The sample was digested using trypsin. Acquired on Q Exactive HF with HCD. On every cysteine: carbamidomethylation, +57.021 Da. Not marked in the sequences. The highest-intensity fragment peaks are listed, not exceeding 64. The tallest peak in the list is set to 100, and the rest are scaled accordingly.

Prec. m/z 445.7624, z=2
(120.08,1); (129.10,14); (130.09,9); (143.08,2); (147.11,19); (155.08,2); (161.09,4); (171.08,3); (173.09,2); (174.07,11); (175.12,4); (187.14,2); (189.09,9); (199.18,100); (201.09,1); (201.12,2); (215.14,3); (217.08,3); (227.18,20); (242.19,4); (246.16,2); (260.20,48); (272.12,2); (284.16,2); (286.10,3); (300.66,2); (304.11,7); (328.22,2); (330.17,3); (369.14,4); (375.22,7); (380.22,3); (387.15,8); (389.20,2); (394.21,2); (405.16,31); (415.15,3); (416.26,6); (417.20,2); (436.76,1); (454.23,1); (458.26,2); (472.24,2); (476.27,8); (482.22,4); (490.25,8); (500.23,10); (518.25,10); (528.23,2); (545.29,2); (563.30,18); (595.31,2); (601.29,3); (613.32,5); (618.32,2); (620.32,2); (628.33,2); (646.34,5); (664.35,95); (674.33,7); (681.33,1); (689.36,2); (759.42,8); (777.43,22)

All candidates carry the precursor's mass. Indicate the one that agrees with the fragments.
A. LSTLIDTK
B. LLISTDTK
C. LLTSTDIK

C
b and y ions with a match: 4 for A, 4 for B and 9 for C.

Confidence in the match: 0.99
Matched peaks: a2 at 199.18; y6 at 664.35; y2 at 260.20; TSTD internal at 405.16; y7 at 777.43; b2 at 227.18; y1 at 147.11; y5 at 563.30; y1-H2O at 129.10; y1-NH3 at 130.09; TS internal at 189.09; y4 at 476.27; y7-H2O at 759.42; y3 at 375.22; STD internal at 304.11; y6-H2O at 646.34; b6-H2O at 613.32; y2-H2O at 242.19; TS-CO internal at 161.09; STD-H2O internal at 286.10; y7-H2O^2 at 380.22; LT internal at 215.14; TS-H2O internal at 171.08; TDI internal at 330.17; TD internal at 217.08; LT-CO internal at 187.14; b3 at 328.22; y4-H2O at 458.26; y5-H2O at 545.29; STDI internal at 417.20; parent-H2O^2 at 436.76